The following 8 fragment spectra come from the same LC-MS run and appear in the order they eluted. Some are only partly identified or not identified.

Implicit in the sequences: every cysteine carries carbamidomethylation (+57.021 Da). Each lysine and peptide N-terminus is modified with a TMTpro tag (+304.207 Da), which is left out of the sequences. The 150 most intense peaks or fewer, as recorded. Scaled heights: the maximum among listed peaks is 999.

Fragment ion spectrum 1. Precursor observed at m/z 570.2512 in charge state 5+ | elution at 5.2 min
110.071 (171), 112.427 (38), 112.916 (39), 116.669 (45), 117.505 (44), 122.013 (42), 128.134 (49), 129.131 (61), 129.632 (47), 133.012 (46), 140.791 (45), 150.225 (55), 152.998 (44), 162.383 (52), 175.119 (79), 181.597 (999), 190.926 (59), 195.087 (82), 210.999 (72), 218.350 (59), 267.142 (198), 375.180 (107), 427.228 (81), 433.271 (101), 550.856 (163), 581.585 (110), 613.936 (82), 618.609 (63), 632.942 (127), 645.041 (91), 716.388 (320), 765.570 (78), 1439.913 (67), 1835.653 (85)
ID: GAPADHGPEGSGGERHS[+79.9663]DTDSDRR [0.45] or GAPADHGPEGS[+79.9663]GGERHSDTDSDRR [0.40] or another sequence or form [0.15]
Same sequence; the site is what is uncertain.
Taxon: Mus musculus
Peaks accounted for (first sequence): immonium H = 110.071, tag reporter = 128.134, tag reporter = 129.131, y1 = 175.119, y4^2+ = 267.142, y6^2+ = 375.180, b6^2+ = 427.228, b2 = 433.271, b5 = 716.388

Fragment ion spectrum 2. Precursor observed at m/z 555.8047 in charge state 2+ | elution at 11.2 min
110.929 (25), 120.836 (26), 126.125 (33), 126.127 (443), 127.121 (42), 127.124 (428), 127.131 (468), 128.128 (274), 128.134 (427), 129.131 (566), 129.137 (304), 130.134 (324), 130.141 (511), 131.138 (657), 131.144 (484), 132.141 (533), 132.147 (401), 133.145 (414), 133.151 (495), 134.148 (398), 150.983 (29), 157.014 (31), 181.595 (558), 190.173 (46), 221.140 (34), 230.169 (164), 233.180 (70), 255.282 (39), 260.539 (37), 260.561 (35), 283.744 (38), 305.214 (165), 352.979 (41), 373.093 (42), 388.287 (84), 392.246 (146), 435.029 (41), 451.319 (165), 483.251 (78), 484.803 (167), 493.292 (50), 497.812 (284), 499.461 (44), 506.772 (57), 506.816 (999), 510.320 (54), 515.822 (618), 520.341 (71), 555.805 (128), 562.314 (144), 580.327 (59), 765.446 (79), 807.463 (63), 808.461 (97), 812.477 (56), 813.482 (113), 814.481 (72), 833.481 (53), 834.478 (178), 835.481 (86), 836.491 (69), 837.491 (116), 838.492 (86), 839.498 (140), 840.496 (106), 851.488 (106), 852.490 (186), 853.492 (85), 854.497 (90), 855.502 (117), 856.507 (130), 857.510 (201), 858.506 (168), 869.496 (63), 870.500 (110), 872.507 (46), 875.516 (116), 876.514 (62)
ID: unassigned

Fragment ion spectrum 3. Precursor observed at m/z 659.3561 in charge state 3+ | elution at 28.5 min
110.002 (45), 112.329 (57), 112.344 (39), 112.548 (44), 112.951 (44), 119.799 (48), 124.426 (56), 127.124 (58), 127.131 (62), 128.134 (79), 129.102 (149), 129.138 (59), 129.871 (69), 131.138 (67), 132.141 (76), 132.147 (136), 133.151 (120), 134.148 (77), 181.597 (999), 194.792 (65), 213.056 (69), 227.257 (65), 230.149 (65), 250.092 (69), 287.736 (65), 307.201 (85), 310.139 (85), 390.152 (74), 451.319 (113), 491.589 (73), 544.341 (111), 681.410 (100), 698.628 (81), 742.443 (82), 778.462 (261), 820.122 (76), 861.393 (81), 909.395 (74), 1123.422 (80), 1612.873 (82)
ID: none found

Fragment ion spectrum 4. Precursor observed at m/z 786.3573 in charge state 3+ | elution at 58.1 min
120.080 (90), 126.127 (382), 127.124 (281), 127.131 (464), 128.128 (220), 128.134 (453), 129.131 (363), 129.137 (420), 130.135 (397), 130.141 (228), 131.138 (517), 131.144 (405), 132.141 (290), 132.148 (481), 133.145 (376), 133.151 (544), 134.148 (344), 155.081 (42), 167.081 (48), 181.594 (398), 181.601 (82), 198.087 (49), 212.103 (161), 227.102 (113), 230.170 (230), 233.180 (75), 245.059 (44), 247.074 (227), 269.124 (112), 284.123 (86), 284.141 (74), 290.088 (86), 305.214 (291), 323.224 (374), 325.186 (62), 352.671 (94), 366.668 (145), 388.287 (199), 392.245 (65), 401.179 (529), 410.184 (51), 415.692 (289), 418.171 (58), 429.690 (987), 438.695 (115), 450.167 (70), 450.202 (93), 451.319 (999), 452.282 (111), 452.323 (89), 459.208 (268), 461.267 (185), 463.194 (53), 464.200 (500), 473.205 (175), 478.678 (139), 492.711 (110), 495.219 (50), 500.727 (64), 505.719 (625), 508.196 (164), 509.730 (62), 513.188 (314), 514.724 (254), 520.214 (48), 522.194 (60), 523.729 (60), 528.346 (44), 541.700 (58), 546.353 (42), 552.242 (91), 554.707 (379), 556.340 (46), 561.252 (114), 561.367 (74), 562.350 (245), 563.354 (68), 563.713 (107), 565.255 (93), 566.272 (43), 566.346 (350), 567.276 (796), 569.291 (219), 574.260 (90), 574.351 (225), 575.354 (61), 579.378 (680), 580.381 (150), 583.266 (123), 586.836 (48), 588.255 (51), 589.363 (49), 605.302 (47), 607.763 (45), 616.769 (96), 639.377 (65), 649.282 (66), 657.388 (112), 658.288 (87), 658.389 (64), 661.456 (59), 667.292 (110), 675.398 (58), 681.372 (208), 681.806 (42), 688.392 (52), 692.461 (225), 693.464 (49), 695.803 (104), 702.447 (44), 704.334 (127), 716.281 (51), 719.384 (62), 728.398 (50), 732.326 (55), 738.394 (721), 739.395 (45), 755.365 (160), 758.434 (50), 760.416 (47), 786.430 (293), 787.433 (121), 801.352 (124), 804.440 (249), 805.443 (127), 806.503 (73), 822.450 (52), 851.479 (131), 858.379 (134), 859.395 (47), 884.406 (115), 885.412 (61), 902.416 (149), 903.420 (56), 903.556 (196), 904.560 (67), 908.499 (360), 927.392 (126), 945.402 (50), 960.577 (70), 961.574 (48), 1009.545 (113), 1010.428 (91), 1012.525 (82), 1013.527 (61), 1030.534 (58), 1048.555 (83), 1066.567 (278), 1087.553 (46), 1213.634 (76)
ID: unassigned

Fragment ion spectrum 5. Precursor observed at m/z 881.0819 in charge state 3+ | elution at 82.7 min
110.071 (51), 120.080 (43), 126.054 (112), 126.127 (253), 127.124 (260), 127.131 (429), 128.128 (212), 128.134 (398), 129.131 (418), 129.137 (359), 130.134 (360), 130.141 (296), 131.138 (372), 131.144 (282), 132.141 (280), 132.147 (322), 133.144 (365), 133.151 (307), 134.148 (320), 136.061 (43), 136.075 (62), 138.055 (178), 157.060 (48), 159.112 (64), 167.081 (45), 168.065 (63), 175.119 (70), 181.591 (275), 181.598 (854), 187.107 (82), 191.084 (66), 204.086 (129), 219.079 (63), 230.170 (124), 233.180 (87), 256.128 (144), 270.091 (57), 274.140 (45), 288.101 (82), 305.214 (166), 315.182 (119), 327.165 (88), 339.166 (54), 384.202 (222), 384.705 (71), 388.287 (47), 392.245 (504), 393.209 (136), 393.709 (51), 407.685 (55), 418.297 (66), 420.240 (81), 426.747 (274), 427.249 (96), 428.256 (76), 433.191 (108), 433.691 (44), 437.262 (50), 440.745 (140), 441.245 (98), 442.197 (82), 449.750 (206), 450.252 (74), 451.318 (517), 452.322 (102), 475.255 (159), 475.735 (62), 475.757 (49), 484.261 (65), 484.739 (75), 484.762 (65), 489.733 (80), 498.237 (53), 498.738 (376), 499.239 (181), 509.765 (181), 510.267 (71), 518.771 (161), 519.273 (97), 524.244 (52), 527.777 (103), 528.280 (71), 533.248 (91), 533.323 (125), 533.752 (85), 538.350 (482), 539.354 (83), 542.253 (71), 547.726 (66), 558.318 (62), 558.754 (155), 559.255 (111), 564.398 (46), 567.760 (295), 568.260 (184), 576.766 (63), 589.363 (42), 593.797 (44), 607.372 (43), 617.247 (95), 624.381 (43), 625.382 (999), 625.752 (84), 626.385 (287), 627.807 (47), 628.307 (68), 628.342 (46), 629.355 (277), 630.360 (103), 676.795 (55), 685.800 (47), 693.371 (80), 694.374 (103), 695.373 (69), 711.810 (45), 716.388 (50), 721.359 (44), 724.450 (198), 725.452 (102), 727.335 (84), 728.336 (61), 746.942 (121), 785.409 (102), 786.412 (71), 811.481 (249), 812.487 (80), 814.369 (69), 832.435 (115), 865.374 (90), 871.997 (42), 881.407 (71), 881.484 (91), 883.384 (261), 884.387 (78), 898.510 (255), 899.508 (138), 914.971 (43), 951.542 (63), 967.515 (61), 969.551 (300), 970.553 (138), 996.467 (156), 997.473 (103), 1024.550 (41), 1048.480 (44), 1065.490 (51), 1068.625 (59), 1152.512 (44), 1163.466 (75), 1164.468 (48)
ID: none found

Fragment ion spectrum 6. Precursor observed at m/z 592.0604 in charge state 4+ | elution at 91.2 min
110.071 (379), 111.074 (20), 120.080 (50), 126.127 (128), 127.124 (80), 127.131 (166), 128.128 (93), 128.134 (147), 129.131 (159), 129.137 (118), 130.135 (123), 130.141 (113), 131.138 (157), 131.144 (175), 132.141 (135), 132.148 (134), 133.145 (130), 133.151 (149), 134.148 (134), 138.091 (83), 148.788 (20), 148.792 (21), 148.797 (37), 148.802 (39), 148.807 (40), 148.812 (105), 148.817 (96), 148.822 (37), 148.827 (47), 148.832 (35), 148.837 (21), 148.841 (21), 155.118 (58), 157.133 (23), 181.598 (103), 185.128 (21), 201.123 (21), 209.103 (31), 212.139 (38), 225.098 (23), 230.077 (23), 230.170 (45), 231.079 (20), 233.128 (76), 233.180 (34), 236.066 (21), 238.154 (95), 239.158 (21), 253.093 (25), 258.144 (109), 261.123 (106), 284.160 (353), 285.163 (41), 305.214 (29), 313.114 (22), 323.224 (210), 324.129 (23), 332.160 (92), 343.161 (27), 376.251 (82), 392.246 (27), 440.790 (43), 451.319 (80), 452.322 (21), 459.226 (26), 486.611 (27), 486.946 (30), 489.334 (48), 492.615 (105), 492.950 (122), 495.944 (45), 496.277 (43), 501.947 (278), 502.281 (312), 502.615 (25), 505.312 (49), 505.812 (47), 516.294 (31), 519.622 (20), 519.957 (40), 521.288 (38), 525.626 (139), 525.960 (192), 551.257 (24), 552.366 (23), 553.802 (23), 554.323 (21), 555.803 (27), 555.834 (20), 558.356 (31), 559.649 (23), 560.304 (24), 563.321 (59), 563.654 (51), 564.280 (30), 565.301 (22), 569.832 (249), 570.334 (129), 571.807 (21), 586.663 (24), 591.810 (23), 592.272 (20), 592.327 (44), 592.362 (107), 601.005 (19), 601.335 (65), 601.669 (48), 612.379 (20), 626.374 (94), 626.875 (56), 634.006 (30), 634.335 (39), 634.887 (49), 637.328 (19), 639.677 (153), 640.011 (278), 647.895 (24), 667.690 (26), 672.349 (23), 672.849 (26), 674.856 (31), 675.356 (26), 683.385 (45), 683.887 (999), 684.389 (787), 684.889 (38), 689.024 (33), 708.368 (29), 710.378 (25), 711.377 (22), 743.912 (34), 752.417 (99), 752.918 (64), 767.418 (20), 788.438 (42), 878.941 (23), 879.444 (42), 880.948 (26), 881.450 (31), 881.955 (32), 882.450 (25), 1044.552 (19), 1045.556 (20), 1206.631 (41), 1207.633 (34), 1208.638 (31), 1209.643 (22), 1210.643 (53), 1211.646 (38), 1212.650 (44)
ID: unassigned

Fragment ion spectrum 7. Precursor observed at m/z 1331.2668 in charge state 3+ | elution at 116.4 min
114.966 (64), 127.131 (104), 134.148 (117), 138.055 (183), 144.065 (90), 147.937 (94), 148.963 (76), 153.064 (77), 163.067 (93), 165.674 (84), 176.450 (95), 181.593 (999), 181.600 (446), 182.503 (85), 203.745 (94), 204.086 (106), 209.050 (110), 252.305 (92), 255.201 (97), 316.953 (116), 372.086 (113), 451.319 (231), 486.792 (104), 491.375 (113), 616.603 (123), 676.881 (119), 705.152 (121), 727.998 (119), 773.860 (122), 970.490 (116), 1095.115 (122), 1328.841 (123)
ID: not identified

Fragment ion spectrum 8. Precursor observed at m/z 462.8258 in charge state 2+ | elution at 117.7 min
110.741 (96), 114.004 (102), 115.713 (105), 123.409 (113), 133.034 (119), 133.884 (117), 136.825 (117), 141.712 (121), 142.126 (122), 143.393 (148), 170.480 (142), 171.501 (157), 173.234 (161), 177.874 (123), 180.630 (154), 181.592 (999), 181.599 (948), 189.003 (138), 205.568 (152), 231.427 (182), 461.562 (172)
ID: no reliable match

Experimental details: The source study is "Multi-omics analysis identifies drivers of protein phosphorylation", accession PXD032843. Sample organism: Mus musculus. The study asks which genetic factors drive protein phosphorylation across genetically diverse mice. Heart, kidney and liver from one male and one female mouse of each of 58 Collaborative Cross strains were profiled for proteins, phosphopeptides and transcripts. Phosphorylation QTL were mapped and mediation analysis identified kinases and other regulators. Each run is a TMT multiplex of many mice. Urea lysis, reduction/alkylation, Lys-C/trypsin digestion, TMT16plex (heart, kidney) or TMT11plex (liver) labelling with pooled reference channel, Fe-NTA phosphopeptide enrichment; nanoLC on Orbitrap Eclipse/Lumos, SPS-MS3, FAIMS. The proteins had been digested by trypsin. Precursor fragmentation: HCD.